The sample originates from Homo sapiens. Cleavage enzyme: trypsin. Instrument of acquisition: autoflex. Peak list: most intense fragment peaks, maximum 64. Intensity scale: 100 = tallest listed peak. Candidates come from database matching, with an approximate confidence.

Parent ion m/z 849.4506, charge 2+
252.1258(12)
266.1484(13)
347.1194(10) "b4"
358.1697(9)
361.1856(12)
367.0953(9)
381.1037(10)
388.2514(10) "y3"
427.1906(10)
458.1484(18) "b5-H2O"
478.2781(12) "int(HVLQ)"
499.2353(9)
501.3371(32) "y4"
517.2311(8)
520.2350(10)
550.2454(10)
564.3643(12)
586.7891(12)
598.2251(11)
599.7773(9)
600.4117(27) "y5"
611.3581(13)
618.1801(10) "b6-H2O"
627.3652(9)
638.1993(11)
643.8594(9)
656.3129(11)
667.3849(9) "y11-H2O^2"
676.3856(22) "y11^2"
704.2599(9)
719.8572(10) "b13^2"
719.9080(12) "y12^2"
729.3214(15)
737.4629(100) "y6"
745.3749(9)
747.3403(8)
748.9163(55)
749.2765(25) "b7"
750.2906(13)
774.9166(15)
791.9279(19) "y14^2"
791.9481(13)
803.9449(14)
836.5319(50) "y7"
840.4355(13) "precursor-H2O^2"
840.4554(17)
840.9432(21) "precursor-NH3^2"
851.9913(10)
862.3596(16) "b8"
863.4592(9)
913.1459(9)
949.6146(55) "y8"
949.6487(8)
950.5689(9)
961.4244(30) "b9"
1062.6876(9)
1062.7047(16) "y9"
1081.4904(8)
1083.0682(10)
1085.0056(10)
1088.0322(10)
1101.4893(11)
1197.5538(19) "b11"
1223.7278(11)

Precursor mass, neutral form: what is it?
First m/z − 1.00728, then × 2: 1696.887 Da.

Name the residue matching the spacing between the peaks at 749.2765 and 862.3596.
The difference is 113.0831, which corresponds to leucine or isoleucine (L/I), residue mass 113.0841.

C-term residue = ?
K = lysine.

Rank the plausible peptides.
DSGSEC[Carbamidomethyl]LLVHVLQLK (confidence 99%)

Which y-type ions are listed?
y3, y4, y5, y6, y7, y8, y9, y11, y12 and y14.

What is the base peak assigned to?
For m/z 737.4629, the assignment is y6: the last 6 residues (HVLQLK), charge 1+.